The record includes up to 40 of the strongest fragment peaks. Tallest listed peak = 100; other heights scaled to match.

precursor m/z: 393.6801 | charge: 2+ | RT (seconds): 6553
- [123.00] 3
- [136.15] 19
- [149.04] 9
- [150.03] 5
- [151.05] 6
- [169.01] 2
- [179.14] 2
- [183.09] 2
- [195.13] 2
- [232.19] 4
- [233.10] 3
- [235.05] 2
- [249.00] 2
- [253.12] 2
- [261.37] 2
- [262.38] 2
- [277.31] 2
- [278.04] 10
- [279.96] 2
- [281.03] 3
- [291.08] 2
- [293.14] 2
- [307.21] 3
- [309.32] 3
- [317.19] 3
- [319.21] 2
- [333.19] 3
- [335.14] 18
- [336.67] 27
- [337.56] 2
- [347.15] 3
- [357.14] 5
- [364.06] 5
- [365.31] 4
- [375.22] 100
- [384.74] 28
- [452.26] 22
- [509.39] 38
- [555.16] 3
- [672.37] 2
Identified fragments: 509.39 y5 | 384.74 precursor-H2O++ | 336.67 y6++ | 452.26 y4 | 136.15 imm(Y) | 335.14 b4 | 278.04 b3 | 232.19 y2 | 365.31 y7++ | 317.19 b4-H2O | 555.16 b6 | 307.21 a4
Interpretation: GGYGGYGR (confident)
Mods: none
Formula: C34H47N11O11
Monoisotopic mass: 785.3457 Da
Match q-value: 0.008
Measured neutral mass: 785.346 Da

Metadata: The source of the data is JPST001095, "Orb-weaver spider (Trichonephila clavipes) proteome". The sample was prepared from Trichonephila clavipes. Sample conditions: material: dragline silk. Enzymatic digestion was performed using trypsin. Analysis was carried out on LTQ Orbitrap. Fragment masses are of low resolution, good to about 0.5 m/z.